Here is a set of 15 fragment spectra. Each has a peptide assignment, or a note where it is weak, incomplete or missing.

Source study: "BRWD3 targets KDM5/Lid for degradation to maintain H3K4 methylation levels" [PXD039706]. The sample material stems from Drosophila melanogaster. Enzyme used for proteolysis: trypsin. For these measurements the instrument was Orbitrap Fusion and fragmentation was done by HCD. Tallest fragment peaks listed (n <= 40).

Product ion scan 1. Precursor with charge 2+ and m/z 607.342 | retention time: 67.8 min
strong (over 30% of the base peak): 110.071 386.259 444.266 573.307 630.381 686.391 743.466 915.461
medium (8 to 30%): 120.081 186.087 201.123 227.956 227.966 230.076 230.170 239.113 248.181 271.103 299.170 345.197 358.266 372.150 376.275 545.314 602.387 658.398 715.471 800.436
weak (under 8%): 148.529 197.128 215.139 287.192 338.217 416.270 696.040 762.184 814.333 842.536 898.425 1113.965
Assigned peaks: y2 at 271.103, y3 at 372.150, b1 at 287.192, b2 at 386.259, b4 at 630.381, b5 at 743.466, b6 at 842.536, a2 at 358.266, a4 at 602.387, a5 at 715.471, H immonium at 110.071, F immonium at 120.081, tag ion at 230.170
Plausible peptides:
- (tmt)-GVPFLVTHD [secure]

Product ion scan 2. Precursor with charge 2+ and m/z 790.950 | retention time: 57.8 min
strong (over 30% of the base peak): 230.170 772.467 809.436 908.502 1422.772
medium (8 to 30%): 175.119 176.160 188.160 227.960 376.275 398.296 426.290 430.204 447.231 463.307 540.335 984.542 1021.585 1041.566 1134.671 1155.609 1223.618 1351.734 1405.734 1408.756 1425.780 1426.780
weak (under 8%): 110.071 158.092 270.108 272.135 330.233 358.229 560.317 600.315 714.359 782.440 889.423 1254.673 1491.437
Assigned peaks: y1 at 175.119, y4 at 447.231, y5 at 560.317, y7 at 772.467, y9 at 984.542, y10 at 1041.566, y11 at 1155.609, y12 at 1254.673, b2 at 426.290, b3 at 540.335, b6 at 809.436, b7 at 908.502, b8 at 1021.585, b9 at 1134.671, y1-NH3 at 158.092, y2-NH3 at 272.135, y4-NH3 at 430.204, a2 at 398.296, prec-NH3^2+ at 782.440, int. GPD at 270.108, tag ion at 230.170
Plausible peptides:
- (tmt)-PVNGPDVIITGNR [secure]

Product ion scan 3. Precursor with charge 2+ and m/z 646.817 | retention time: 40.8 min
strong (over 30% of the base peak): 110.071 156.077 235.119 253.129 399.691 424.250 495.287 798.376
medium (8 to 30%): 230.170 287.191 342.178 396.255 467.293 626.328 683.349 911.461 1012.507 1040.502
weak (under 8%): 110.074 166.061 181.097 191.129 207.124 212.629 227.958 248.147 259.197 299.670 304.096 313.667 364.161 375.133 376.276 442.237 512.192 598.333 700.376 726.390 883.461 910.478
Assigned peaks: y1 at 156.077, y2 at 253.129, b1 at 287.191, b2 at 424.250, b3 at 495.287, b4 at 626.328, b5 at 683.349, b5^2+ at 342.178, b6 at 798.376, b6^2+ at 399.691, b7 at 911.461, b8 at 1040.502, y2-H2O at 235.119, y3-H2O at 364.161, a1 at 259.197, a2 at 396.255, a3 at 467.293, a4 at 598.333, a7 at 883.461, a8 at 1012.507, int. MGD at 304.096, int. AMGD at 375.133, H immonium at 110.071, tag ion at 230.170
Plausible peptides:
- (tmt)-GHAMGDLEPH [secure]

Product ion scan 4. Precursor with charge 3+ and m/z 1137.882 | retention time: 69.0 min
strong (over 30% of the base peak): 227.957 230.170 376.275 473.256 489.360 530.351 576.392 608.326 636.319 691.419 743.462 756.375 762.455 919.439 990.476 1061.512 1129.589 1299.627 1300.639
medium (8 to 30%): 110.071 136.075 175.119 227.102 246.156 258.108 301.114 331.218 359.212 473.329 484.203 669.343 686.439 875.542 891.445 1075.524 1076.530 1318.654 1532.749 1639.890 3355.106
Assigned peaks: y1 at 376.275, y2 at 489.360, y3 at 576.392, y4 at 691.419, y5 at 762.455, y6 at 875.542, b1 at 359.212, b3 at 669.343, b4 at 756.375, b5 at 919.439, b6 at 990.476, b7 at 1061.512, a1 at 331.218, a5 at 891.445, int. PE at 227.102, int. EQ at 258.108, int. PEEQ at 484.203, Y immonium at 136.075, tag ion at 230.170
Plausible peptides:
- (tmt)-EFYSYAAPEEQYDEGASNQQIAN(deam)SLK(tmt) [probable]

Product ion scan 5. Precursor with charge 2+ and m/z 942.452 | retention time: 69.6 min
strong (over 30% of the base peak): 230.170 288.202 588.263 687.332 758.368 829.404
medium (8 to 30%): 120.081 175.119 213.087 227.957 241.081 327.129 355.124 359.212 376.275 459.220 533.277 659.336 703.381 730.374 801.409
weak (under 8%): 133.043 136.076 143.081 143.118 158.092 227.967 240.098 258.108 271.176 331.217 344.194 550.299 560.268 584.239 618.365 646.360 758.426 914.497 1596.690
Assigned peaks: y1 at 175.119, y2 at 288.202, y4 at 550.299, b1 at 359.212, b3 at 533.277, b4 at 646.360, b5 at 703.381, y1-NH3 at 158.092, y2-NH3 at 271.176, a1 at 331.217, a4 at 618.365, F immonium at 120.081, tag ion at 230.170
Plausible peptides:
- (tmt)-ESSLGLGDDDDFDLR picked at isotope +1 [secure]

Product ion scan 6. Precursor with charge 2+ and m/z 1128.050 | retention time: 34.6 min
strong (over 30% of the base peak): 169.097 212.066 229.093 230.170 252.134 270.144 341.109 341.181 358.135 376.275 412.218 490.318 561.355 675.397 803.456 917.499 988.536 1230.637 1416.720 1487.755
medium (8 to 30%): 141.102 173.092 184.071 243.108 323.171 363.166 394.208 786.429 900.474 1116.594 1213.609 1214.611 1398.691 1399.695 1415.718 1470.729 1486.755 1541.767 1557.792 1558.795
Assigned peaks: y1 at 376.275, y2 at 490.318, y3 at 561.355, y4 at 675.397, y5 at 803.456, y6 at 917.499, y7 at 988.536, y8 at 1116.594, y9 at 1230.637, y11 at 1415.718, y12 at 1486.755, y13 at 1557.792, b2 at 229.093, b3 at 358.135, y5-NH3 at 786.429, y6-NH3 at 900.474, y9-NH3 at 1213.609, y11-NH3 at 1398.691, b2-NH3 at 212.066, b3-NH3 at 341.109, int. PA-CO at 141.102, int. PA at 169.097, int. AT at 173.092, int. QN at 243.108, int. PAT-H2O at 252.134, int. PAT at 270.144, int. PATA at 341.181, int. PATAA at 412.218, tag ion at 230.170, y9-NH3 13C at 1214.611, y11-NH3 13C at 1399.695, y11 13C at 1416.720, y13 13C at 1558.795
Plausible peptides:
- NNEPATAAAGQNQANQNANK(tmt) [secure]

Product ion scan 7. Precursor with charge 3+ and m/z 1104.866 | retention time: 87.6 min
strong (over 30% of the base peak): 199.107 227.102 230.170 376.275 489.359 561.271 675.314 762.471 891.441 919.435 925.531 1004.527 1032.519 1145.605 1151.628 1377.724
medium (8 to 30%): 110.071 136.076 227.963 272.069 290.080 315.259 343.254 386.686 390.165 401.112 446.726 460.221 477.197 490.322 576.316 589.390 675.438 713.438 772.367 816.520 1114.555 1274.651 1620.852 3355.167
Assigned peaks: y1 at 376.275, y2 at 489.359, y3 at 675.438, y4 at 762.471, y5 at 925.531, y7 at 1151.628, y7^2+ at 576.316, y9 at 1377.724, b3 at 561.271, b4 at 675.314, b5 at 772.367, b6 at 919.435, b7 at 1032.519, b8 at 1145.605, b9 at 1274.651, a6 at 891.441, a7 at 1004.527, int. PE-CO at 199.107, int. PE at 227.102, int. EC(cam)-H2O at 272.069, int. EC(cam) at 290.080, int. PEY at 390.165, int. PEYS at 477.197, Y immonium at 136.076, tag ion at 230.170
Plausible peptides:
- (tmt)-ESDNPFIIEC(cam)EADGQPEPEYSWIK(tmt) picked at isotope +1 [secure]

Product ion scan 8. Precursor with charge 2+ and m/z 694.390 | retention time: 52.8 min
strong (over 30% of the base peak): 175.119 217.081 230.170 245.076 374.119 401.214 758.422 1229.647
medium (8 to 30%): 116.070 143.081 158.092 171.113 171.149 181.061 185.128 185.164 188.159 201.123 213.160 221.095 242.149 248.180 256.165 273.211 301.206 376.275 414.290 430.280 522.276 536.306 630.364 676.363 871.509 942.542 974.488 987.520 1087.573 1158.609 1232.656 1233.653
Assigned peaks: y1 at 175.119, y8 at 974.488, y9 at 1087.573, b1 at 301.206, b2 at 414.290, b4 at 630.364, b5 at 758.422, b6 at 871.509, b7 at 942.542, y1-NH3 at 158.092, a1 at 273.211, tag ion at 230.170
Plausible peptides:
- (tmt)-AISEQIAQE(me)R [probable]

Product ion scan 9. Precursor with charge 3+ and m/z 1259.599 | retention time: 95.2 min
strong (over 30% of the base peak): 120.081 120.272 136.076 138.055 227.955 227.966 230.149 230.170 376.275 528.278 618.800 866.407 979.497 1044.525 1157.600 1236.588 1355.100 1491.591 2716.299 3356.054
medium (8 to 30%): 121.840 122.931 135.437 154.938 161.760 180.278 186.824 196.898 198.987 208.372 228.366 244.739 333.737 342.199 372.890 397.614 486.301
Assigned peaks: y1 at 376.275, y6 at 1044.525, y7 at 1157.600, b6 at 866.407, b7 at 979.497, b9 at 1236.588, F immonium at 120.081, Y immonium at 136.076, tag ion at 230.170
Plausible peptides:
- (tmt)-AADYDTLQELSTIC(cam)IM(ox)C(cam)NDSAIDYNEFK(tmt) picked at isotope +2 [uncertain]

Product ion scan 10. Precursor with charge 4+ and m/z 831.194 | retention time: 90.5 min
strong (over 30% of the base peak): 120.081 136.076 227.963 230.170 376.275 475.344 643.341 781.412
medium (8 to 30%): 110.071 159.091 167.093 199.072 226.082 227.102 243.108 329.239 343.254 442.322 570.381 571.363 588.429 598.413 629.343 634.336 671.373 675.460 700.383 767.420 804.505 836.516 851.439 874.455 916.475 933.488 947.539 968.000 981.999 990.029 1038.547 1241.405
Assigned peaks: y1 at 376.275, y2 at 475.344, y3 at 588.429, y4 at 675.460, y5 at 804.505, b1 at 329.239, b2 at 442.322, b4 at 598.413, b7 at 947.539, b10^2+ at 643.341, b12^2+ at 781.412, b13^2+ at 874.455, b15^2+ at 981.999, b16^2+ at 1038.547, b10-H2O^2+ at 634.336, int. QN at 243.108, H immonium at 110.071, Y immonium at 136.076, W immonium at 159.091, tag ion at 230.170
Plausible peptides:
- (tmt)-VIGVAYDGSH(cam)IYWTNIQNEAESIVK(tmt) [favoured]

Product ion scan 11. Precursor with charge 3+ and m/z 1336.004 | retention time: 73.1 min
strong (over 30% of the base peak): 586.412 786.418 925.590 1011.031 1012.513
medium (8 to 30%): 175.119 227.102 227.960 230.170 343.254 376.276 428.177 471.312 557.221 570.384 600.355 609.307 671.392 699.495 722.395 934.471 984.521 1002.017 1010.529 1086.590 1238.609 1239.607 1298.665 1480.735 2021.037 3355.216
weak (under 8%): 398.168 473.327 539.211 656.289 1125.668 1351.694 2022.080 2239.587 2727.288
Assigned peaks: y1 at 376.276, y3 at 586.412, y4 at 699.495, y6 at 925.590, y8 at 1125.668, y16^2+ at 984.521, b1 at 343.254, b2 at 471.312, b3 at 600.355, b4 at 671.392, b5 at 786.418, b7 at 1012.513, b9 at 1238.609, b10 at 1351.694, b11 at 1480.735, int. PE at 227.102, int. PTND at 428.177, int. PTNDE at 557.221, int. PTNDEV at 656.289, tag ion at 230.170, b9 13C at 1239.607
Plausible peptides:
- (tmt)-IQEADPEPEIEPTNDEVSQVDADQAEPELPIK(tmt) picked at isotope +2 [probable]

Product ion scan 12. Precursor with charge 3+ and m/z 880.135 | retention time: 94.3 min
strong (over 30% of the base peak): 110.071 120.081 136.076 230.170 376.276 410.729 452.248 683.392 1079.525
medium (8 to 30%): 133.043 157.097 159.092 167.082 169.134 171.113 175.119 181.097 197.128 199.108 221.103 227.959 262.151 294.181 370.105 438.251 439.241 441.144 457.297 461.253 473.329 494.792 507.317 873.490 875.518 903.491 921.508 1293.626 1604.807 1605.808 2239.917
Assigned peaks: y1 at 175.119, y2 at 262.151, y9 at 1079.525, y11 at 1293.626, y14 at 1604.807, b2 at 457.297, b4 at 683.392, b5^2+ at 410.729, b6 at 921.508, b6^2+ at 461.253, b6-H2O at 903.491, b6-H2O^2+ at 452.248, int. PT-CO at 171.113, int. PT-H2O at 181.097, int. PT at 199.108, H immonium at 110.071, F immonium at 120.081, W immonium at 159.092, tag ion at 230.170, y14 13C at 1605.808
Plausible peptides:
- (tmt)-INPQ(deam)HTIPTLVDNGFALWESR [favoured]

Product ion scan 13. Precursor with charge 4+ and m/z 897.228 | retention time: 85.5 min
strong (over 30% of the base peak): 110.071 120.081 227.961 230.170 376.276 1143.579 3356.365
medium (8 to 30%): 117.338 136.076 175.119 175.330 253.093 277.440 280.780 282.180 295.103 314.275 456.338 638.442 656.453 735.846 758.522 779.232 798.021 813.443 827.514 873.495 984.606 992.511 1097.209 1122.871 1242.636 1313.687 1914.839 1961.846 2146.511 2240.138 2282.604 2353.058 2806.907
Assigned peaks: y1 at 376.276, y5 at 813.443, y8 at 1143.579, y9 at 1242.636, y10 at 1313.687, b2 at 456.338, b4 at 656.453, b6 at 827.514, b4-H2O at 638.442, int. PLA at 282.180, H immonium at 110.071, F immonium at 120.081, tag ion at 230.170
Plausible peptides:
- (tmt)-LLLSNGANQSLATEDGFTPLAVAMQQGHDK(tmt) picked at isotope +1 [probable]

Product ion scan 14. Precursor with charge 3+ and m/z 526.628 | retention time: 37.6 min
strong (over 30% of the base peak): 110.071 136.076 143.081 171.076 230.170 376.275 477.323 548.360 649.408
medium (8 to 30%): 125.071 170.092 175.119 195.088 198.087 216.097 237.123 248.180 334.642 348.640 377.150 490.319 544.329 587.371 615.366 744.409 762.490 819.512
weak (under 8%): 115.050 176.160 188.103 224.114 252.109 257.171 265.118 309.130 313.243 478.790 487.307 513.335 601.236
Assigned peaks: y1 at 376.275, y2 at 490.319, b3 at 487.307, b4 at 544.329, b5 at 615.366, b6 at 744.409, a5 at 587.371, int. GTG-H2O at 198.087, int. GTG at 216.097, tag ion at 230.170
Plausible peptides:
- (tmt)-VGTGAETGGQNK(tmt) picked at isotope +1 [secure]

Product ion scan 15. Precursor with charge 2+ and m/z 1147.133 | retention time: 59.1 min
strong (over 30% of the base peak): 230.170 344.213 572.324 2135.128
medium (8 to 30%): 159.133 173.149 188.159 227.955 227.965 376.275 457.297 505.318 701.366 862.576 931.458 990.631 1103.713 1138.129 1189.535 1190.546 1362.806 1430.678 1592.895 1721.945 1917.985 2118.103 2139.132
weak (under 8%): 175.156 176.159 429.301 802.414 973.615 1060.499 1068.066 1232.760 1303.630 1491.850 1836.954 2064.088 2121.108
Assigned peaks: y1 at 376.275, y2 at 505.318, y3 at 862.576, y4 at 990.631, y5 at 1103.713, y6 at 1232.760, b1 at 344.213, b2 at 457.297, b3 at 572.324, b4 at 701.366, b5 at 802.414, b6 at 931.458, b7 at 1060.499, b8 at 1189.535, b10 at 1430.678, y4-NH3 at 973.615, a2 at 429.301, tag ion at 230.170, b8 13C at 1190.546
Plausible peptides:
- (tmt)-NLDETEEELQK(tmt)EK(tmt) picked at isotope +1 [secure]